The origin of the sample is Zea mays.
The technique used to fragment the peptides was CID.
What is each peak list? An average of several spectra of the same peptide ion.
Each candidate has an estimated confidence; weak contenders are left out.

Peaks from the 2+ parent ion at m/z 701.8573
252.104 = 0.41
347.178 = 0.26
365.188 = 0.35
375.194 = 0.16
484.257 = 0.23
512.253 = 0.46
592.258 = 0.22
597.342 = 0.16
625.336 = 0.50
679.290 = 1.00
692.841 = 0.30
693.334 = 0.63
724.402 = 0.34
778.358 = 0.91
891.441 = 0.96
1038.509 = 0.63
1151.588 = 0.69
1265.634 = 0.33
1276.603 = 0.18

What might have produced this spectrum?
1. HNLFLVSSSQDR | confident

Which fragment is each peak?
b2: 252.10
b3-18: 347.18
b3: 365.19
int(NLF): 375.19
a4: 484.26
b4: 512.25
y5: 592.26
a5: 597.34
b5: 625.34
y6: 679.29
parent-18^2: 692.84
parent-17^2: 693.33
b6: 724.40
y7: 778.36
y8: 891.44
y9: 1038.51
y10: 1151.59
y11: 1265.63

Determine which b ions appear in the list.
b2, b3, b4, b5 and b6.

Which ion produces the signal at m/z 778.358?
Ion: y7. m/z: 778.358. Corresponds to the last 7 residues (VSSSQDR), charge 1+.

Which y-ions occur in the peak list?
y5, y6, y7, y8, y9, y10 and y11.